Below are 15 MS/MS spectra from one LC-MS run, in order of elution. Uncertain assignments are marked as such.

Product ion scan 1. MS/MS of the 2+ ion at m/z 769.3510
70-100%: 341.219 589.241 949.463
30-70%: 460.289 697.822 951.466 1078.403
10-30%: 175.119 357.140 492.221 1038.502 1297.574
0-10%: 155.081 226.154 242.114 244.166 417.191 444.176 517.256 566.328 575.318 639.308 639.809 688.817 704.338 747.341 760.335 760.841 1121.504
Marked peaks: 175.12 [y1]; 417.19 [b3]; 460.29 [y4]; 575.32 [y5]; 589.24 [b5]; 639.31 [y12^2+]; 639.81 [y12^2+ isotope]; 760.34 [parent-H2O^2+]; 760.84 [parent-NH3^2+]; 949.46 [y9]; 1078.40 [b10]; 1121.50 [y11]
Possible sequences:
  MERGN[Deamidated]GSTEDLTAR, probability 90%
Monoisotopic mass: 1536.6838 Da; Explained intensity: 55%; Neutral mass: 1536.687 Da; Order not shown by the fragments: M1-E2, G4-N5, G6-E9, L11-A13

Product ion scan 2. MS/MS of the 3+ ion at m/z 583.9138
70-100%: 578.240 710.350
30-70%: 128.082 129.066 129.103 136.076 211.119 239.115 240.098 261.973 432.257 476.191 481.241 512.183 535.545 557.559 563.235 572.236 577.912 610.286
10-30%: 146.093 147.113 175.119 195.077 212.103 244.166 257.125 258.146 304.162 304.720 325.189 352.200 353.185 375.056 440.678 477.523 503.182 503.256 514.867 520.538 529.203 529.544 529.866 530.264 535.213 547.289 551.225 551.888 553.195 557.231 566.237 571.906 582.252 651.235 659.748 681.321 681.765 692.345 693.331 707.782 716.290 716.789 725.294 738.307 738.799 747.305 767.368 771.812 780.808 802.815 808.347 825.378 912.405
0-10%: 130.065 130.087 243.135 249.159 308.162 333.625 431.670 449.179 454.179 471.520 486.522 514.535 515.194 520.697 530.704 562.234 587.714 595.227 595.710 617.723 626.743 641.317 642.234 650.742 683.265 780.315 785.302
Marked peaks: 129.10 [y1-H2O]; 130.09 [y1-NH3]; 136.08 [Y immonium]; 147.11 [y1]; 239.12 [b2-H2O]; 240.10 [b2-NH3]; 257.13 [b2]; 258.15 [y2-H2O]; 352.20 [b3-H2O]; 353.19 [b3-NH3]; 432.26 [y3]; 530.26 [y4-NH3]; 547.29 [y4]; 577.91 [parent-H2O^3+]; 578.24 [parent-NH3^3+]; 681.77 [y11-H2O^2+]; 692.35 [y5-H2O]; 693.33 [y5-NH3]; 710.35 [y5]; 738.31 [y12-H2O^2+]; 738.80 [y12-NH3^2+]; 747.31 [y12^2+]; 802.82 [y13-NH3^2+]; 808.35 [y6-NH3]; 825.38 [y6]; 912.41 [y7]
Possible sequences:
  QQIEEATSDYDREK + a calcium ion in place of two protons (+37.947 Da) (site open), probability 90%
Neutral mass: 1748.720 Da

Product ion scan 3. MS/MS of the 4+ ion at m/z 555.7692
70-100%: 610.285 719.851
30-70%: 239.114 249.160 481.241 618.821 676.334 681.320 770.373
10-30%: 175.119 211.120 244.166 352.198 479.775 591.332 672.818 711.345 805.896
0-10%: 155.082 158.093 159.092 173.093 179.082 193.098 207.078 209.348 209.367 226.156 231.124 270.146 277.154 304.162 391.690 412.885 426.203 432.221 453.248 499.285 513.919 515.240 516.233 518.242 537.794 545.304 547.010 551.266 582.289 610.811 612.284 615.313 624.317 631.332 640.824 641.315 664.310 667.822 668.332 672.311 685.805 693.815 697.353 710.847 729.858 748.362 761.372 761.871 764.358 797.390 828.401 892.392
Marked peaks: 155.08 [int(AT-H2O)]; 158.09 [y1-NH3]; 173.09 [int(AT)]; 175.12 [y1]; 239.11 [b2-H2O]; 304.16 [y2]; 352.20 [b3-H2O]; 412.89 [y9^3+]; 432.22 [y3]; 479.78 [y7^2+]; 481.24 [b4-H2O]; 499.29 [int(EKLQ)]; 513.92 [y12^3+]; 545.30 [y4]; 551.27 [parent-H2O^4+]; 582.29 [a5]; 610.29 [b5]; 618.82 [y9^2+]; 667.82 [y10-NH3^2+]; 676.33 [y10^2+]; 681.32 [b6]; 710.85 [y11-H2O^2+]; 719.85 [y11^2+]; 761.37 [y12-H2O^2+]; 761.87 [y12-H2O^2+ isotope]; 764.36 [b7-H2O]; 770.37 [y12^2+]; 805.90 [y13^2+]
Possible sequences:
  QQIEE[Dehydrated]ATSDYDREKLQER, probability 50%
  QQIE[Dehydrated]EATSDYDREKLQER, probability 30%
  QQIEEAT[Dehydrated]SDYDREKLQER, probability 5%
The doubt is over which residue is modified.
Neutral mass: 2219.048 Da

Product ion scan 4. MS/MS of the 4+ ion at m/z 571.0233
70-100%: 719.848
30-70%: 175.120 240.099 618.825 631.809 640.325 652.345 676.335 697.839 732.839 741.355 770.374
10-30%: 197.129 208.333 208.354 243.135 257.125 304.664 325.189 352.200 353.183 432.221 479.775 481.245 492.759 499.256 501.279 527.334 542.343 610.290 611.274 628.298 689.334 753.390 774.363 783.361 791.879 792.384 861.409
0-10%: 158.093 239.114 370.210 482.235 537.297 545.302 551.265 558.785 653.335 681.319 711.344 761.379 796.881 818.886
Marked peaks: 158.09 [y1-NH3]; 175.12 [y1]; 239.11 [b2-H2O]; 240.10 [b2-NH3]; 243.14 [int(IE)]; 257.13 [b2]; 352.20 [b3-H2O]; 353.18 [b3-NH3]; 370.21 [b3]; 432.22 [y3]; 481.25 [b4-H2O]; 499.26 [b4]; 501.28 [y7^2+]; 545.30 [y4]; 610.29 [b5-H2O]; 611.27 [b5-NH3]; 628.30 [b5]; 631.81 [y9-NH3^2+]; 640.33 [y9^2+]; 681.32 [b6-H2O]; 697.84 [y10^2+]; 732.84 [y11-NH3^2+]; 741.36 [y11^2+]; 783.36 [b7-NH3]; 791.88 [y12^2+]; 792.38 [y12^2+ isotope]; 818.89 [y13-NH3^2+]
Possible sequences:
  QQIEEATSDYDREK[Carbamyl]LQER, probability 85%
Monoisotopic mass: 2280.0618 Da; Explained intensity: 56%; Neutral mass: 2280.064 Da; Order not shown by the fragments: Y10-D11, R12-K14, Q16-E17

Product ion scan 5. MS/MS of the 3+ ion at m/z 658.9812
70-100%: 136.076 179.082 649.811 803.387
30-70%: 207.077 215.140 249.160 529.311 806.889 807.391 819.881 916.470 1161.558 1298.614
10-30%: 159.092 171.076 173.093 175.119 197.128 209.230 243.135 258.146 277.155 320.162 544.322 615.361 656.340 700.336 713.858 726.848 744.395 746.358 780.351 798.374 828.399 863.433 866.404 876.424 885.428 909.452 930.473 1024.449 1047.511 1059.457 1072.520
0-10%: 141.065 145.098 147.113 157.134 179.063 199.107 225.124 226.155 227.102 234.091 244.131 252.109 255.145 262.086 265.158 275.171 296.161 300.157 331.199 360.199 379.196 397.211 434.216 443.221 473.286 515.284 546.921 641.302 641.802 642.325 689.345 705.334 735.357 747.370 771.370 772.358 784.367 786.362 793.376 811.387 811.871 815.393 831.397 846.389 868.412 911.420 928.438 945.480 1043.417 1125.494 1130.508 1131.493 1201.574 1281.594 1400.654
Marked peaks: 136.08 [Y immonium]; 147.11 [y1]; 159.09 [W immonium]; 215.14 [a2]; 225.12 [b2-H2O]; 243.14 [b2]; 258.15 [y2-NH3]; 275.17 [y2]; 296.16 [b3-H2O]; 397.21 [b4-H2O]; 641.30 [y9-NH3^2+]; 641.80 [y9-NH3^2+ isotope]; 649.81 [y9^2+]; 700.34 [y10^2+]; 780.35 [y11^2+]; 909.45 [y6]; 1072.52 [y7]; 1201.57 [y8]; 1281.59 [y9-NH3]; 1298.61 [y9]
Possible sequences:
  ELATC[Carbamidomethyl]TPEYYRWEQK picked at isotope +1, probability 90%
Monoisotopic mass: 1972.8989 Da; Explained intensity: 27%; Neutral mass: 1973.922 Da (M+1 peak); Order not shown by the fragments: E1-L2, A3-T4, Y10-E13

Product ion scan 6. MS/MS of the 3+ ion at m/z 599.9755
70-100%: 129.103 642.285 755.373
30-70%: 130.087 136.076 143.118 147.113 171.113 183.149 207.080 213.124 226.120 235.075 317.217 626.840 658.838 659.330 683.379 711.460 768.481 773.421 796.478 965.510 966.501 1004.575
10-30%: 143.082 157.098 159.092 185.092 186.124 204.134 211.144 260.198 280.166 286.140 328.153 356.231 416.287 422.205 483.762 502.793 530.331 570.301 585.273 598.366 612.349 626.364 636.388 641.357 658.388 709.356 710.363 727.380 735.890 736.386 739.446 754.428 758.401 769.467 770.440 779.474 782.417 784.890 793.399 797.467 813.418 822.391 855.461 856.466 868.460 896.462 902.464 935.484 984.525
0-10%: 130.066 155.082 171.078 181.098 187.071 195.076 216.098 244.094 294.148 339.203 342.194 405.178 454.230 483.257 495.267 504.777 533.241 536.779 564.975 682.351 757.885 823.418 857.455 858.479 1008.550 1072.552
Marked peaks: 129.10 [y1-H2O]; 130.09 [y1-NH3]; 147.11 [y1]; 213.12 [b2]; 260.20 [y2]; 317.22 [y3]; 328.15 [b3]; 416.29 [y4]; 530.33 [y5]; 641.36 [y6-NH3]; 658.39 [y6]; 727.38 [y13-NH3^2+]; 735.89 [y13^2+]; 754.43 [a7]; 773.42 [y7]; 782.42 [b7]; 784.89 [y14-NH3^2+]; 793.40 [y14^2+]; 868.46 [a8]; 896.46 [b8]; 902.46 [y8]
Possible sequences:
  [Formyl]-LADLRGQNEDQNVGIK, probability 85%
Monoisotopic mass: 1796.9017 Da; Explained intensity: 26%; Neutral mass: 1796.905 Da; Order not shown by the fragments: L1-A2, L4-Q7

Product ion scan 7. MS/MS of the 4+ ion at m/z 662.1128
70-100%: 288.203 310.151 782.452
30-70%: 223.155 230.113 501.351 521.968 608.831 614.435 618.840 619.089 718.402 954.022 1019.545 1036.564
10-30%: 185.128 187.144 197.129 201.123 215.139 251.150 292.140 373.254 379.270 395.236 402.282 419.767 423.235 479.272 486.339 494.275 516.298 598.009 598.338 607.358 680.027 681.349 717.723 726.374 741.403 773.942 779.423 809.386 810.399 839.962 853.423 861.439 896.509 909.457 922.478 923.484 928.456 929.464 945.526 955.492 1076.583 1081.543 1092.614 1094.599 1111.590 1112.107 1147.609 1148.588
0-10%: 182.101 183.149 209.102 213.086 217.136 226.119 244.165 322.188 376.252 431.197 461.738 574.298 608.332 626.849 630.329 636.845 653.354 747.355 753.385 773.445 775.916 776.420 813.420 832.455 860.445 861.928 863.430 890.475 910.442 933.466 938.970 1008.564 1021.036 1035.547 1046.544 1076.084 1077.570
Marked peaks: 185.13 [int(IA)]; 209.10 [int(AH)]; 213.09 [int(DP)]; 223.16 [int(HI-CO)]; 251.15 [int(HI)]; 292.14 [b3-H2O]; 310.15 [b3]; 322.19 [int(AHI)]; 376.25 [y6^2+]; 402.28 [y3]; 419.77 [y7^2+]; 423.24 [b4]; 431.20 [int(ALMD)]; 494.28 [b5]; 501.35 [y4]; 521.97 [y13^3+]; 598.01 [y15^3+]; 598.34 [y15^3+ isotope]; 607.36 [b6]; 614.44 [y5]; 618.84 [y21^4+]; 619.09 [y21^4+ isotope]; 680.03 [y17^3+]; 717.72 [y18^3+]; 726.37 [int(PTRLEE)]; 741.40 [y19^3+]; 773.45 [y13-H2O^2+]; 773.94 [y13-NH3^2+]; 782.45 [y13^2+]; 839.96 [y14^2+]; 853.42 [b8]; 896.51 [y15^2+]; 954.02 [y16^2+]; 1019.55 [y17^2+]; 1076.08 [y18^2+]; 1076.58 [y18^2+ isotope]; 1081.54 [b10]
Possible sequences:
  TAHIALMDIDPTRLEESHIVVRK picked at isotope +1, probability 99%
Monoisotopic mass: 2643.4167 Da; Explained intensity: 51%; Neutral mass: 2644.422 Da (M+1 peak); Order not shown by the fragments: T1-A2, P11-E16, V21-K23

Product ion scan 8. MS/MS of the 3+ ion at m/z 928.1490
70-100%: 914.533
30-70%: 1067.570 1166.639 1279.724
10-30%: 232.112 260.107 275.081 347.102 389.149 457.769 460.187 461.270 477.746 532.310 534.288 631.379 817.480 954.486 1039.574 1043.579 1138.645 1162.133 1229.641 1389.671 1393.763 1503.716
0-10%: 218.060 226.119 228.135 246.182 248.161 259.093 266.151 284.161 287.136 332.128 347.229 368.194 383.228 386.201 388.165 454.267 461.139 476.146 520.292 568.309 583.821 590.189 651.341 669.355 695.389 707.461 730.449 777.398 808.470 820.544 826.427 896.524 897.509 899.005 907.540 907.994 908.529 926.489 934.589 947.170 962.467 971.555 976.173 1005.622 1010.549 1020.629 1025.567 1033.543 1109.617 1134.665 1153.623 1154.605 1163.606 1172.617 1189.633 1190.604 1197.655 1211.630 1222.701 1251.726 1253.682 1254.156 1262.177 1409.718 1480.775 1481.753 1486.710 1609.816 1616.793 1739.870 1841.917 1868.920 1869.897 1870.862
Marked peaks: 218.06 [int(C[Carbamidomethyl]G)]; 228.14 [int(LN)]; 232.11 [a2]; 246.18 [y2]; 259.09 [int(EE)]; 260.11 [b2]; 266.15 [int(PSV-H2O)]; 275.08 [int(NC[Carbamidomethyl])]; 284.16 [int(PSV)]; 287.14 [int(ANT)]; 332.13 [int(MEA)]; 347.10 [int(C[Carbamidomethyl]GE)]; 347.23 [y3]; 383.23 [int(PSVV)]; 388.17 [int(LNC[Carbamidomethyl])]; 389.15 [b3]; 454.27 [int(PSVVA)]; 457.77 [y9^2+]; 460.19 [b4]; 461.27 [y4]; 476.15 [int(C[Carbamidomethyl]GEE)]; 477.75 [b8^2+]; 532.31 [y5]; 534.29 [b9^2+]; 568.31 [int(PSVVAN)]; 583.82 [b10^2+]; 631.38 [y6]; 707.46 [int(PLRQIV)]; 730.45 [y7]; 777.40 [b13^2+]; 817.48 [y8]; 826.43 [b7]; 896.52 [y9-H2O]; 897.51 [y9-NH3]; 914.53 [y9]; 926.49 [a8]; 954.49 [b8]; 1025.57 [y10-H2O]; 1039.57 [a9]; 1043.58 [y10]; 1067.57 [b9]; 1138.65 [a10]; 1153.62 [y21-NH3^2+]; 1154.61 [y11-H2O]; 1162.13 [y21^2+]; 1166.64 [b10]; 1172.62 [y11]; 1197.66 [y22^2+]; 1211.63 [y12-H2O]; 1229.64 [y12]; 1251.73 [a11]; 1262.18 [y23^2+]; 1279.72 [b11]; 1389.67 [y13]; 1393.76 [b12]; 1503.72 [y14]; 1616.79 [y15]; 1739.87 [b15]; 1868.92 [b16]
Possible sequences:
  [Carbamidomethyl]-AMEAPLRQIVLNC[Carbamidomethyl]GEEPSVVANTVK, probability 70%
Neutral mass: 2781.425 Da

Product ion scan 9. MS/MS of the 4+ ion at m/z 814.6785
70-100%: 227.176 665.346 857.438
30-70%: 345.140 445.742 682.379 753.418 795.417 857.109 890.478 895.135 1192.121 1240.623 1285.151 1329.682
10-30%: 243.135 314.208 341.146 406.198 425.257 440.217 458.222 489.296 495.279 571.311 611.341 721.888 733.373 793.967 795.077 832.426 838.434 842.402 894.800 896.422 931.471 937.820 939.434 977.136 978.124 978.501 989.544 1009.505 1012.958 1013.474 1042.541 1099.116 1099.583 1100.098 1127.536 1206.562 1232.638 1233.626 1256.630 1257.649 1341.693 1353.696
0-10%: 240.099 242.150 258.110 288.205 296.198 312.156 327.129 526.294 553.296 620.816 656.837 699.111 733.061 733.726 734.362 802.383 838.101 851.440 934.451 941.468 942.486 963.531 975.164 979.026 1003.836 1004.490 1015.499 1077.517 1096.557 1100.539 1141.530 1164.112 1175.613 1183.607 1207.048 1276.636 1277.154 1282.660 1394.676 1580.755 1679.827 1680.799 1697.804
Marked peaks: 227.18 [b2]; 240.10 [int(EQ-H2O)]; 242.15 [int(QL)]; 243.14 [int(EI)]; 258.11 [int(EQ)]; 288.21 [y2]; 296.20 [b3-H2O]; 314.21 [b3]; 327.13 [int(SEQ-H2O)]; 341.15 [int(PGGE)]; 345.14 [int(SEQ)]; 425.26 [y3]; 440.22 [int(PGGEV)]; 445.74 [y7^2+]; 458.22 [int(LSEQ)]; 495.28 [y8^2+]; 553.30 [b5-H2O]; 571.31 [b5]; 611.34 [y4]; 656.84 [y12-NH3^2+]; 665.35 [y12^2+]; 682.38 [y5]; 721.89 [y13^2+]; 733.06 [y19^3+]; 753.42 [y6]; 795.08 [y21^3+]; 795.42 [y21^3+ isotope]; 838.10 [y22^3+]; 838.43 [y22^3+ isotope]; 857.11 [y23^3+]; 857.44 [y23^3+ isotope]; 890.48 [y7]; 894.80 [y24^3+]; 895.14 [y24^3+ isotope]; 989.54 [y8]; 1009.51 [y27^3+]; 1042.54 [y18^2+]; 1175.61 [y10]; 1183.61 [y21-NH3^2+]; 1192.12 [y21^2+]; 1232.64 [y11]; 1256.63 [y22^2+]; 1276.64 [y23-NH3^2+]; 1277.15 [b24-H2O^2+]; 1285.15 [y23^2+]; 1329.68 [y12]; 1341.69 [y24^2+]
Possible sequences:
  LLSEQLGEGEIELRNELPGGEVHAAWHLR picked at isotope +3, probability 99%
Monoisotopic mass: 3251.6687 Da; Explained intensity: 67%; Neutral mass: 3254.685 Da (M+3 peak); Order not shown by the fragments: E4-Q5, G9-E10, E12-E16, G20-E21, L28-R29

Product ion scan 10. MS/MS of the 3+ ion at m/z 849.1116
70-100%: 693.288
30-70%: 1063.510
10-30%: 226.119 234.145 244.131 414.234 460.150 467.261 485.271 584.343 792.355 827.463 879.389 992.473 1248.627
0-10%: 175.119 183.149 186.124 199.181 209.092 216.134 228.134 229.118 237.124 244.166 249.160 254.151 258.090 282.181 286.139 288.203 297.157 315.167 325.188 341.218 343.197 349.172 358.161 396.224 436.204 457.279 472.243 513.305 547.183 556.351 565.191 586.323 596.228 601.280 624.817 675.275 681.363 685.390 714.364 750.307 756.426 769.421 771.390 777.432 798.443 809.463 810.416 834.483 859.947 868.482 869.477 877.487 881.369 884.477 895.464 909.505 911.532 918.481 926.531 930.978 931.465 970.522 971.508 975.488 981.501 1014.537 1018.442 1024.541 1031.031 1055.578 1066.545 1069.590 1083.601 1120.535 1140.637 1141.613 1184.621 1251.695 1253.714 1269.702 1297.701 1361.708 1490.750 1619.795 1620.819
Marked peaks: 216.13 [y2-H2O]; 229.12 [int(ID)]; 234.15 [y2]; 244.13 [int(DK)]; 258.09 [int(PC[Carbamidomethyl])]; 286.14 [b3]; 315.17 [int(DKA)]; 343.20 [b7^2+]; 349.17 [y3]; 358.16 [int(VEE)]; 396.22 [b4-H2O]; 414.23 [b4]; 436.20 [y4]; 457.28 [a5]; 460.15 [int(PC[Carbamidomethyl]SD)]; 467.26 [b5-H2O]; 485.27 [b5]; 547.18 [int(PC[Carbamidomethyl]SDS)]; 584.34 [b6]; 596.23 [y5]; 624.82 [y11^2+]; 675.28 [y6-H2O]; 681.36 [y12^2+]; 685.39 [b7]; 693.29 [y6]; 756.43 [b8]; 777.43 [b15^2+]; 792.36 [y7]; 827.46 [b9]; 868.48 [b17-H2O^2+]; 877.49 [b17^2+]; 879.39 [y8]; 895.46 [y16^2+]; 909.51 [b10-NH3]; 926.53 [b10]; 930.98 [y17^2+]; 981.50 [y18^2+]; 992.47 [y9]; 1031.03 [y19^2+]; 1055.58 [b11]; 1063.51 [y10]; 1066.55 [y20^2+]; 1184.62 [b12]; 1248.63 [y11]; 1269.70 [a13]; 1297.70 [b13]; 1361.71 [y12]; 1490.75 [y13]; 1619.80 [y14]
Possible sequences:
  GIDKAVTAAVEELK[Carbamidomethyl]ALSVPC[Carbamidomethyl]SDSK, probability 75%
Neutral mass: 2544.313 Da

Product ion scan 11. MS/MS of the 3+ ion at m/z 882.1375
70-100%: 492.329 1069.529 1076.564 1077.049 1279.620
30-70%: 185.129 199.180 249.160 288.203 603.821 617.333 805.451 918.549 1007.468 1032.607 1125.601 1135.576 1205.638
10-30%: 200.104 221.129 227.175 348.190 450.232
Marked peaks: 450.23 [y4]; 492.33 [b4]; 805.45 [y7]; 918.55 [y8]; 1076.56 [y19^2+]; 1205.64 [b11]
Possible sequences:
  KIIHPMGEIDAMEFLINKLAMTK picked at isotope +1, probability 50%
  KIIHPMGEIDAMEFLIN[Deamidated]KLAMTK, probability 10%
Deamidation and a 13C precursor both add about 1 Da.
Neutral mass: 2643.391 Da (M+1 peak)

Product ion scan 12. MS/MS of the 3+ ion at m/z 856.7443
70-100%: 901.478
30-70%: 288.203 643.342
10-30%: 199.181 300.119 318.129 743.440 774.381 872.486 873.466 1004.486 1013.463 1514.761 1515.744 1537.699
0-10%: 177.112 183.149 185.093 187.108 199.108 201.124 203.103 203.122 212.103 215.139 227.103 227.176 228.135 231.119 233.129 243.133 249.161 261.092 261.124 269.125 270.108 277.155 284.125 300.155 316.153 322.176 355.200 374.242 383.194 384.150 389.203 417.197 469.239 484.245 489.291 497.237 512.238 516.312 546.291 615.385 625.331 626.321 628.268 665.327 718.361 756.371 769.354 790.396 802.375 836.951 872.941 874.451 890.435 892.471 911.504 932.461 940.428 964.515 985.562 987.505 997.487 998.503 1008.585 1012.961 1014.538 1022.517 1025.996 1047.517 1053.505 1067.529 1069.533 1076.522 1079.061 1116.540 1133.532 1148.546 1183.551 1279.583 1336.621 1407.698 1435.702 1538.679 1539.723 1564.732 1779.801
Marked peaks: 185.09 [b2-H2O]; 203.10 [b2]; 270.11 [int(PGD)]; 284.13 [int(PEG)]; 300.12 [b3-H2O]; 316.15 [int(TDV)]; 318.13 [b3]; 322.18 [y6^2+]; 374.24 [y3]; 383.19 [int(PEGV)]; 384.15 [int(PGDN)]; 389.20 [a4]; 417.20 [b4]; 497.24 [int(PGDNI)]; 512.24 [int(PEGVE)]; 546.29 [y5]; 625.33 [y6-H2O]; 626.32 [y6-NH3]; 643.34 [y6]; 756.37 [y7-H2O]; 774.38 [y7]; 873.47 [y8]; 940.43 [b9]; 997.49 [y18^2+]; 1004.49 [y9]; 1026.00 [y19^2+]; 1053.51 [b10]; 1067.53 [y20-H2O^2+]; 1076.52 [y20^2+]; 1133.53 [y10]; 1183.55 [y22^2+]; 1279.58 [b12]; 1336.62 [b13]; 1407.70 [a14]; 1435.70 [b14]; 1515.74 [y14]; 1564.73 [b15]; 1779.80 [y16]
Possible sequences:
  TTDVTGTIELPEGVEMVMPGDNIK + a sodium ion in place of a proton (+21.982 Da) (site open), probability 90%
Neutral mass: 2567.211 Da

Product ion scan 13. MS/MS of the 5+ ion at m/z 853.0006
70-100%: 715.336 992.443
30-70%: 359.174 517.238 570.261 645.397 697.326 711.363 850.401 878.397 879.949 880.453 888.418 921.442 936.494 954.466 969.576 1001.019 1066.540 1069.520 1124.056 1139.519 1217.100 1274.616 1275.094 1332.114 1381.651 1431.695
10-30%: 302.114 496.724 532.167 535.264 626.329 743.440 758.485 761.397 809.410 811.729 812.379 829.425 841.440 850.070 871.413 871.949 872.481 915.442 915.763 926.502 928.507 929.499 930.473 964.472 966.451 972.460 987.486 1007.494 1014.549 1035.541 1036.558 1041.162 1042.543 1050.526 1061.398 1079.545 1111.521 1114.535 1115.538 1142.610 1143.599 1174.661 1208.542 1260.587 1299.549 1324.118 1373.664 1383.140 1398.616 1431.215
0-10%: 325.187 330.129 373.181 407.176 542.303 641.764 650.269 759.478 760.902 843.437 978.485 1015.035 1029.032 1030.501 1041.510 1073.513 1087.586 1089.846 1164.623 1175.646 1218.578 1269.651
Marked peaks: 302.11 [int(DW)]; 330.13 [int(VDD)]; 359.17 [int(C[Carbamidomethyl]VV)]; 373.18 [b3]; 407.18 [int(FC[Carbamidomethyl]V)]; 496.72 [b9^2+]; 517.24 [b5]; 532.17 [int(DDWD)]; 570.26 [b10^2+]; 641.76 [b11-NH3^2+]; 650.27 [b11^2+]; 697.33 [b7-H2O]; 711.36 [y12^2+]; 715.34 [b7]; 760.90 [y13^2+]; 761.40 [y13^2+ isotope]; 811.73 [y20^3+]; 829.43 [y14^2+]; 850.07 [y21^3+]; 850.40 [a8]; 878.40 [b8]; 879.95 [y15^2+]; 880.45 [y15^2+ isotope]; 888.42 [y22^3+]; 921.44 [y23^3+]; 936.49 [y16^2+]; 954.47 [y24^3+]; 987.49 [y25^3+]; 992.44 [b9]; 1001.02 [y17^2+]; 1066.54 [y18^2+]; 1089.85 [y27^3+]; 1111.52 [a10]; 1115.54 [y19-NH3^2+]; 1124.06 [y19^2+]; 1139.52 [b10]; 1217.10 [y20^2+]; 1274.62 [y21^2+]; 1299.55 [b11]; 1332.11 [y22^2+]; 1381.65 [y23^2+]; 1398.62 [b12]
Possible sequences:
  RTDGSPTYNFC[Carbamidomethyl]VVVDDWDMEITHVIRGEDHINNTPR picked at isotope +2, probability 99%
Monoisotopic mass: 4257.9596 Da; Explained intensity: 59%; Neutral mass: 4259.967 Da (M+2 peak); Order not shown by the fragments: R1-D3, G4-S5, P6-T7, I25-R36

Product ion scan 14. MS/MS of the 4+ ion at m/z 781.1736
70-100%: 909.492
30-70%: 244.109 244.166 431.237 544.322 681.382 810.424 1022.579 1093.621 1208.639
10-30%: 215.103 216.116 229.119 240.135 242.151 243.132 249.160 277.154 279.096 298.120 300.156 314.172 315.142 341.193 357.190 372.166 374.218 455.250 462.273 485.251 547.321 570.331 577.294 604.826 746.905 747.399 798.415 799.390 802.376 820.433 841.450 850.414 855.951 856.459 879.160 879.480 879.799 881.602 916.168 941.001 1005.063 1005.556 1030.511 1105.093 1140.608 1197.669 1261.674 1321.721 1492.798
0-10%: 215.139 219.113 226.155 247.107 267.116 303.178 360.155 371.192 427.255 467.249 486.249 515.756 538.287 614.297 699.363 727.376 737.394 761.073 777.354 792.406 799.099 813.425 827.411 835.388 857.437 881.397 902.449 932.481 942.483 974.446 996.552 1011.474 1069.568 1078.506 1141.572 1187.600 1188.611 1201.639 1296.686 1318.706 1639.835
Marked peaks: 215.14 [int(LE-CO)]; 219.11 [int(AF)]; 229.12 [int(ID)]; 242.15 [int(QL)]; 243.13 [int(LE)]; 244.11 [int(GW)]; 300.16 [int(IDA)]; 303.18 [y2]; 314.17 [int(ELA)]; 341.19 [y5^2+]; 357.19 [b3]; 371.19 [int(QLE)]; 372.17 [int(GWQ)]; 427.26 [int(LELA)]; 431.24 [y3]; 455.25 [y7^2+]; 467.25 [b4-H2O]; 485.25 [b4]; 544.32 [y4]; 604.83 [y10^2+]; 681.38 [y5]; 727.38 [b6]; 746.91 [y13^2+]; 792.41 [y6-H2O]; 810.42 [y6]; 820.43 [y14^2+]; 841.45 [y23^3+]; 855.95 [y15^2+]; 856.46 [y15^2+ isotope]; 879.16 [y24^3+]; 909.49 [y7]; 932.48 [y17-NH3^2+]; 941.00 [y17^2+]; 996.55 [y18-NH3^2+]; 1005.06 [y18^2+]; 1005.56 [y8-NH3]; 1022.58 [y8]; 1069.57 [y19^2+]; 1093.62 [y9]; 1105.09 [y20^2+]; 1140.61 [y21^2+]; 1208.64 [y10]; 1261.67 [y23^2+]; 1296.69 [b12]; 1321.72 [y11]; 1492.80 [y13]; 1639.84 [y14]
Possible sequences:
  IGWQLELAAEKGIAFGNIDAIVEHIQQR picked at isotope +2, probability 99%
Monoisotopic mass: 3118.6564 Da; Explained intensity: 61%; Neutral mass: 3120.665 Da (M+2 peak); Order not shown by the fragments: I1-W3, G16-N17, Q27-R28

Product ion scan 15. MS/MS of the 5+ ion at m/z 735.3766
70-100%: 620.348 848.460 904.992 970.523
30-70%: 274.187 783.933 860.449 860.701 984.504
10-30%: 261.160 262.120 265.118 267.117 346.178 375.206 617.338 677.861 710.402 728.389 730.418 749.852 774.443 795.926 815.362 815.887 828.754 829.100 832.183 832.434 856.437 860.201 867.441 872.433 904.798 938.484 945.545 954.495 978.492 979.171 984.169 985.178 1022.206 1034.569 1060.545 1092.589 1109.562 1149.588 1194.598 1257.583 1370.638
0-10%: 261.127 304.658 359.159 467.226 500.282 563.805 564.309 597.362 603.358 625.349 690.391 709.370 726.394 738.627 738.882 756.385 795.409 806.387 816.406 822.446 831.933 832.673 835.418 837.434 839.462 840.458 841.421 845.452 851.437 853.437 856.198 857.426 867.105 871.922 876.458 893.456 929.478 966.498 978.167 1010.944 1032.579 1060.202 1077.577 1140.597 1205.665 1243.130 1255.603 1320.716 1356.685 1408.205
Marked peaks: 261.16 [int(LF)]; 262.12 [int(FN)]; 274.19 [y2]; 346.18 [b3]; 359.16 [int(DDK)]; 467.23 [int(HTLD)]; 500.28 [y4]; 563.81 [y9^2+]; 564.31 [y9^2+ isotope]; 620.35 [y10^2+]; 677.86 [y11^2+]; 726.39 [y6-H2O]; 728.39 [y18^3+]; 783.93 [y13^2+]; 828.75 [y20^3+]; 839.46 [y14-H2O^2+]; 848.46 [y14^2+]; 856.44 [y7-NH3]; 857.43 [b7]; 867.11 [y21^3+]; 867.44 [y21^3+ isotope]; 904.80 [y22^3+]; 904.99 [y15^2+]; 938.48 [y23^3+]; 970.52 [y16^2+]; 984.17 [y24^3+]; 984.50 [y24^3+ isotope]; 1034.57 [y17^2+]; 1109.56 [y9-NH3]; 1140.60 [y19-H2O^2+]; 1149.59 [y19^2+]; 1356.69 [y22^2+]
Possible sequences:
  TMLFNIHTLDWDDKMLEVLDIPREMLPEVR picked at isotope +3, probability 95%
Monoisotopic mass: 3668.8405 Da; Explained intensity: 53%; Neutral mass: 3671.847 Da (M+3 peak); Order not shown by the fragments: T1-L3, F4-I6, V18-L19, P22-L26, P27-E28, V29-R30

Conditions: The protease used was trypsin. Instrument: Q Exactive (fragmentation by HCD).